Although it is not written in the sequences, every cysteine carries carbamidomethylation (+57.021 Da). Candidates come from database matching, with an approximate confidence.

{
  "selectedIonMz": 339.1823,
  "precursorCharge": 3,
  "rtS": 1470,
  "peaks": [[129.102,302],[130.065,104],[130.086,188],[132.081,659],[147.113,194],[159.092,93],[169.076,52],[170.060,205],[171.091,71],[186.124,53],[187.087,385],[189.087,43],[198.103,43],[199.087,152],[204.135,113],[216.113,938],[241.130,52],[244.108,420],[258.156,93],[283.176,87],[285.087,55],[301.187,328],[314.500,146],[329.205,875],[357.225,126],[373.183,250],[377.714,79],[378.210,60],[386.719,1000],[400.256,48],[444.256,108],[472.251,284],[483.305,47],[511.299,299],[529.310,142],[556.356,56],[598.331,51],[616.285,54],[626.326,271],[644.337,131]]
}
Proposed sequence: GWDTRVPGK, very high, 99%
Molecular formula: C45H70N14O13
Calculated monoisotopic mass: 1014.5247 Da
Precursor error: +0.4 ppm
Matched intensity: 65%
Protein's organism: Homo sapiens
Residues the ladder does not order: G1-W2
Peak identities:
| m/z | ion |
|---|---|
| 129.102 | y1-H2O |
| 130.086 | y1-NH3 |
| 147.113 | y1 |
| 159.092 | imm. W |
| 186.124 | y2-H2O |
| 204.135 | y2 |
| 216.113 | a2 |
| 244.108 | b2 |
| 258.156 | int. TR |
| 283.176 | y3-H2O |
| 301.187 | y3 |
| 329.205 | y6++ |
| 357.225 | int. TRV |
| 373.183 | int. DTR |
| 377.714 | y7-H2O++ |
| 378.210 | y7-NH3++ |
| 386.719 | y7++ |
| 400.256 | y4 |
| 472.251 | int. DTRV |
| 556.356 | y5 |
| 616.285 | b5 |

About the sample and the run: Taxonomy: Homo sapiens. The protease used was trypsin. Fragmentation: HCD.